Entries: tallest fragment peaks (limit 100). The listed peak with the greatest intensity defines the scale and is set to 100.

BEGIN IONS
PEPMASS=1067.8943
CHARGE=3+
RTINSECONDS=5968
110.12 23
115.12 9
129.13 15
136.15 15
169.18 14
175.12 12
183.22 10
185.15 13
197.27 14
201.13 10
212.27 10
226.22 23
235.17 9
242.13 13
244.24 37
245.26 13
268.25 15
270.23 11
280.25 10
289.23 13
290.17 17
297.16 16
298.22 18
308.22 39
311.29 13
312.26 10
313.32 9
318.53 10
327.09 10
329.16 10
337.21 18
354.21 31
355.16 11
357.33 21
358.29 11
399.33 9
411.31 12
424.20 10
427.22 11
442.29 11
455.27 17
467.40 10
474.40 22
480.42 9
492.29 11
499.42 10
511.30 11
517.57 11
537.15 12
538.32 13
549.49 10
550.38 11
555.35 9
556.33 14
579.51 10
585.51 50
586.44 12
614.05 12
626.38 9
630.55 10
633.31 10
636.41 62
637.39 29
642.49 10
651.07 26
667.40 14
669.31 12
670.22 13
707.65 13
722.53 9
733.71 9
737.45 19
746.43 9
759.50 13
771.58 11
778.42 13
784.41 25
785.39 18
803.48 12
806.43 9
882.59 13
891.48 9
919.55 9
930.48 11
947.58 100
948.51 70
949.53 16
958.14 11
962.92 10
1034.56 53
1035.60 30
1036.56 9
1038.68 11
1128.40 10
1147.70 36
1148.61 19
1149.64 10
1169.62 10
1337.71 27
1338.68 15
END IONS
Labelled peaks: 175.12 [y1 +R], 289.23 [y2 +N], 636.41 [y5 +PHI], 737.45 [y6 +T], 947.58 [y8 +PL], 1034.56 [y9 +S], 1147.70 [y10 +L], 308.22 [b3 +GLH], 455.27 [b4 +F], 556.33 [b5 +T], 669.31 [b6 +L], 784.41 [b7 +D], 651.07 [b11(2+)], 290.17 [b3-H2O], 538.32 [b5-H2O], 280.25 [a3], 474.40 [b8(2+) or y8(2+)], 1128.40 [y21(2+) or b21(2+)], 110.12 [Imm-H], 136.15 [Imm-Y], 637.39 [y5 iso1], 948.51 [y8 iso1], 1035.60 [y9 iso1], 1148.61 [y10 iso1]
Best hit: GLHFTLDYPQQLAESGPSILSPLTPHINR
Reliability: 50%
Alternatives: GLHFTLDYPQQLAESGPSLLSPLTPHINR (50%)
Mass alone cannot separate the I and L versions.

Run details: Sample conditions: organism: Salmonella enterica serovar Typhimurium; material: cells; medium: M9CA medium with glucose. The proteins had been digested by trypsin. Instrument used: Orbitrap Fusion Lumos. The fragment scans are low resolution (about ±0.5 m/z).